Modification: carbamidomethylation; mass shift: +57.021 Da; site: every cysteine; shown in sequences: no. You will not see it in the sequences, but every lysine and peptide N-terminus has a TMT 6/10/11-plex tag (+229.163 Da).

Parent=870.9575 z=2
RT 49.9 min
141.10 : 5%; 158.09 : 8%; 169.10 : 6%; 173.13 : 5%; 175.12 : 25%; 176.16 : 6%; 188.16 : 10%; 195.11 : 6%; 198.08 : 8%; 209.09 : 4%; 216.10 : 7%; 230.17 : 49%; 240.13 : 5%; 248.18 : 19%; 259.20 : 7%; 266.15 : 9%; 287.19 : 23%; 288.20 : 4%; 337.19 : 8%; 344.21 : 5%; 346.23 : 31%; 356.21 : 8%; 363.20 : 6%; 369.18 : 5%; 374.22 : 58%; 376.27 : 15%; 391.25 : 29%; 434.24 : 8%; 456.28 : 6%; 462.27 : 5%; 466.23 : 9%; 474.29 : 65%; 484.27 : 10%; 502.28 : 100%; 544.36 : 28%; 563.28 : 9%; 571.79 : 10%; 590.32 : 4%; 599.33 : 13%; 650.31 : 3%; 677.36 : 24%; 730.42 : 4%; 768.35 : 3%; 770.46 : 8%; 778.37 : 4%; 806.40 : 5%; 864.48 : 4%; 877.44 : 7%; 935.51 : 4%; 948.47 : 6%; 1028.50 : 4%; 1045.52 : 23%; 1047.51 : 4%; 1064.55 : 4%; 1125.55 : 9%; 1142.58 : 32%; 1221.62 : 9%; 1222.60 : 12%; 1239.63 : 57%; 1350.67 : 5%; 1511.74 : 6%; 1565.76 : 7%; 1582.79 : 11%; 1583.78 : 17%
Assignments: 175.12: y1 +R, 288.20: y2 +L, 462.27: y4 +SS, 590.32: y5 +Q, 677.36: y6 +S, 806.40: y7 +E, 877.44: y8 +A, 948.47: y9 +A, 1045.52: y10 +P, 1142.58: y11 +P, 571.79: y11++, 1239.63: y12 +P, 287.19: b1 +G, 374.22: b2 +S, 502.28: b3 +Q, 599.33: b4 +P, 864.48: b7 +PPA, 935.51: b8 +A, 1064.55: b9 +E, 158.09: y1-NH3, 466.23: y9-NH3++, 1028.50: y10-NH3, 1125.55: y11-NH3, 563.28: y11-NH3++, 1221.62: y12-H2O, 1222.60: y12-NH3, 1350.67: y13-NH3, 356.21: b2-H2O, 484.27: b3-H2O, 259.20: a1, 346.23: a2, 474.29: a3, 141.10: internal PA-CO, 169.10: internal PA, 195.11: internal PP, 216.10: internal SQ, 240.13: internal PAA, 266.15: internal PPA, 337.19: internal PPAA, 363.20: internal PPPA, 369.18: internal PAAE, 434.24: internal PPPAA, 230.17: intact tag
Putative IDs: {"GSQPPPAAESQSSLR": "near certain"}
Precursor mass error: -0.0 ppm; Share of listed intensity explained: 78%; Protein match: Band 4.1-like protein 2 (EPB41L2, O43491)

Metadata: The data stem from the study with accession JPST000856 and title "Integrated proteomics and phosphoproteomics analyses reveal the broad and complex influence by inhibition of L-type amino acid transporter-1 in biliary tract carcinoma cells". Organism: Homo sapiens. Sample conditions: strain: KKU-213; material: biliary tract cancer cells; extract: whole proteome. Peptides were generated by digestion with trypsin. Instrument: Q Exactive.